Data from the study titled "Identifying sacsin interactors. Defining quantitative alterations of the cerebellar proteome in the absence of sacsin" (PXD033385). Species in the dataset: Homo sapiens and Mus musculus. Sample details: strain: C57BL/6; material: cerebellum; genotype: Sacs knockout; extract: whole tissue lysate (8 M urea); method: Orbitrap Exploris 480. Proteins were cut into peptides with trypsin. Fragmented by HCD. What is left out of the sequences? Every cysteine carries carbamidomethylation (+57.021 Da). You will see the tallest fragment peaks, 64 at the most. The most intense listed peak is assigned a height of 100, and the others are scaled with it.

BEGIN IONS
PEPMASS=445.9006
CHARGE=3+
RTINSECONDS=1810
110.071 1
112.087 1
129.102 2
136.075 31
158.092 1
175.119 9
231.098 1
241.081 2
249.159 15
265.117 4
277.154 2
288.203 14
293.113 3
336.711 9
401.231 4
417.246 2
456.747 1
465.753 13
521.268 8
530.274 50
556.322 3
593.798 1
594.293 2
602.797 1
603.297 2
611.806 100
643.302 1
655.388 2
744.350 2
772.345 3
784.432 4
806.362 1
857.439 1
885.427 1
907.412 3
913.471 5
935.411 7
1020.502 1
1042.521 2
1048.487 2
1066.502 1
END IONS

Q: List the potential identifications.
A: IYEEEVRELR
Confidence: confident
Other contenders: nothing close

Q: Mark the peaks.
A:
112.087 immonium R-NH3
136.075 immonium Y
158.092 y1-NH3
175.119 y1
249.159 a2
265.117 internal YE-CO
277.154 b2
288.203 y2
293.113 internal YE
336.711 y5^2+
401.231 y6^2+
417.246 y3
456.747 y7-H2O^2+
465.753 y7^2+
521.268 y8-H2O^2+
530.274 y8^2+
556.322 y4-NH3
602.797 y9-H2O^2+
603.297 y9-NH3^2+
611.806 y9^2+
655.388 y5-NH3
784.432 y6-NH3
913.471 y7-NH3
1020.502 a8
1042.521 y8-NH3
1048.487 b8

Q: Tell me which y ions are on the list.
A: y1, y2, y3, y5, y6, y7, y8 and y9.

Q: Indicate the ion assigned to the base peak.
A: The peak at m/z 611.806 is assigned to y9^2+, which represents the last 9 residues (YEEEVRELR), charge 2+.

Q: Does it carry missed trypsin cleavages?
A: Yes: after R7 (1 in all).

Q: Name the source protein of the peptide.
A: Glial fibrillary acidic protein (Gfap, P03995, Mus musculus), residues 200 to 209.